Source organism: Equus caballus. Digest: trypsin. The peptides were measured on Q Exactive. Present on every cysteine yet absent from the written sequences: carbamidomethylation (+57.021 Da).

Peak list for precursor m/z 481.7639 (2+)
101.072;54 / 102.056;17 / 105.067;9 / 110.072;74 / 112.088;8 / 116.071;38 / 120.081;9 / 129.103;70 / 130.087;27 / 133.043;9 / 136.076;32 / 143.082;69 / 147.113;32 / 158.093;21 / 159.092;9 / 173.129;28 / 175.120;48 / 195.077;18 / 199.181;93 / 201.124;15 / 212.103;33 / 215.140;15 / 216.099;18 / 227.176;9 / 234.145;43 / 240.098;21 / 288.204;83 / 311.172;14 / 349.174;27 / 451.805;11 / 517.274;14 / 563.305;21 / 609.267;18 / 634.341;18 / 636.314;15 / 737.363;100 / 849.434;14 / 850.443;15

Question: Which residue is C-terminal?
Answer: Lysine, written K.

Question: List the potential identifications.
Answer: {"LSQATIDSK": "99%"}

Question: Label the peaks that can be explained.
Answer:
- 101.072: imm(Q)
- 129.103: y1-H2O
- 130.087: y1-NH3
- 147.113: y1
- 173.129: a2
- 201.124: b2
- 234.145: y2
- 311.172: b3-H2O
- 349.174: y3
- 563.305: y5
- 634.341: y6
- 849.434: y8
- 850.443: y8 isotope

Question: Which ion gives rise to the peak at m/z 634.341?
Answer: Peak at m/z 634.341, assigned y6: the last 6 residues (ATIDSK), charge 1+.